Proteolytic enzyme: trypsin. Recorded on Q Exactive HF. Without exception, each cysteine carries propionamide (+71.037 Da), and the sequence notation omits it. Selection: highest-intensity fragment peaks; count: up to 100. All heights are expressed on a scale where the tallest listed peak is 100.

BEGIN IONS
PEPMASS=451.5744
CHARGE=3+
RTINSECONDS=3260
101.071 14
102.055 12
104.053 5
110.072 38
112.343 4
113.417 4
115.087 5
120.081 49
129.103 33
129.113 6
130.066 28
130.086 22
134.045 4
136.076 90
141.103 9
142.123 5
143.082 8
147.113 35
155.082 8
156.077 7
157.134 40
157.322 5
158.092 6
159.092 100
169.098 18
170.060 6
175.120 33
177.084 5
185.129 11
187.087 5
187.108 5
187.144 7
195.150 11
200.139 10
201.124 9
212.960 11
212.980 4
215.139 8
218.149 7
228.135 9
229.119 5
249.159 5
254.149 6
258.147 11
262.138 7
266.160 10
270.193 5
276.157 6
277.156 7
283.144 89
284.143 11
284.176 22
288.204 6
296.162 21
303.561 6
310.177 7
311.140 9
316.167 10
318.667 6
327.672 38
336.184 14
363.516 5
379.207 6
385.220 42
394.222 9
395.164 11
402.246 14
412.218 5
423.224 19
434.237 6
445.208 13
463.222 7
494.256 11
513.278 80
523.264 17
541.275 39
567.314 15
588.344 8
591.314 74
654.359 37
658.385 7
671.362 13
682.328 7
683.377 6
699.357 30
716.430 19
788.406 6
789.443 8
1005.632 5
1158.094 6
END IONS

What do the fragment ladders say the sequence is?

The precursor at m/z 451.5744 with charge 3+ has a neutral mass of 1351.701 Da.

The y ladder begins at 19.018 (water plus a proton) and is read from the C-terminus:
y1 147.113: +128.095 = K
y2 284.176: +137.063 = H
y4 541.275: +257.099 = a mass that would fit A + W, or E + Q
y5 654.359: +113.084 = L/I
Remainder from the last y ion to MH+: 698.35 = a stretch of undetermined residues

b series (read from the N-terminus; start 1.007, a proton):
b2 270.193: +269.186 = a mass that would fit L/I + R
b3 385.220: +115.027 = D
b4 513.278: +128.058 = Q
b5 699.357: +186.079 = W

Together the steps give [269.186]DQWL[257.099]HK, with each open stretch written as its mass. L stands for leucine or isoleucine, which have the same mass.

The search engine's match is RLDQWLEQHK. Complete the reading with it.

269.186 = RL (calculated 269.185)
257.099 = EQ (calculated 257.101)
Peptide mass: 1351.700 Da (calculated).

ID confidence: 99%
Explained peaks:
101.07,imm. Q
102.06,imm. E
110.07,imm. H
129.10,y1-H2O
129.11,a1
130.09,y1-NH3
147.11,y1
159.09,imm. W
262.14,y4-H2O++
266.16,y2-H2O
270.19,b2
284.18,y2
385.22,b3
394.22,y3-H2O
513.28,b4
523.26,y4-H2O
541.28,y4
654.36,y5
671.36,a5
682.33,b5-NH3
699.36,b5